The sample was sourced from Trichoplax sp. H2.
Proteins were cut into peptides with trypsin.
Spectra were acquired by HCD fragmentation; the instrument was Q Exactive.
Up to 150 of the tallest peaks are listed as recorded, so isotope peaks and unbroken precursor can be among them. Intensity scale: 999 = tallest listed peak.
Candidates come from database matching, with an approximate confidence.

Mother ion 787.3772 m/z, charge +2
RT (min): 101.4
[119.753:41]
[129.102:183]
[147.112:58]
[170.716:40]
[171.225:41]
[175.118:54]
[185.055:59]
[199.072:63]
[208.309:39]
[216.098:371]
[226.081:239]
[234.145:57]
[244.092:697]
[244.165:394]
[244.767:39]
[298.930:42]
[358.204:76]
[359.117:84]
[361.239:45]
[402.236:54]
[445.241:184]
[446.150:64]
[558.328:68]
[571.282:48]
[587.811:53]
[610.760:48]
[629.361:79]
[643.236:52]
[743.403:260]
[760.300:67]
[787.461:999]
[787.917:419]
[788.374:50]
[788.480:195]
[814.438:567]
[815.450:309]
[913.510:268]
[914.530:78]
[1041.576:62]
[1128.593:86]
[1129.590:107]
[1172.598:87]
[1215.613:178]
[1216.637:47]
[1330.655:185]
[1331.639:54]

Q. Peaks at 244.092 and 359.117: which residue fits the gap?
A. Gap: 115.025 | Match: aspartate (D) | Residue mass: 115.027

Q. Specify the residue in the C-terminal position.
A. Lysine, symbol K.

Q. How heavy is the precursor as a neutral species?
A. Evaluating 2 × (m/z − 1.00728) gives 1572.740 Da.

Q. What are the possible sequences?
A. NEDSSQVANALSNPK, probability 99%

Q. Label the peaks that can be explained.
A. y1-H2O at 129.10, y1 at 147.11, a2 at 216.10, b2-H2O at 226.08, b2 at 244.09, y2 at 244.17, y3 at 358.20, b3 at 359.12, y4 at 445.24, b4 at 446.15, y5 at 558.33, y6 at 629.36, b6-H2O at 643.24, y7 at 743.40, b7 at 760.30, y8 at 814.44, y9 at 913.51, y10 at 1041.58, y11 at 1128.59, y11 M+1 at 1129.59, y12 at 1215.61, y13 at 1330.66

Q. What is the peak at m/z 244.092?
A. m/z 244.092 is identified as b2, representing the first 2 residues (NE), charge 1+.

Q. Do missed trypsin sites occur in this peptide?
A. There are none.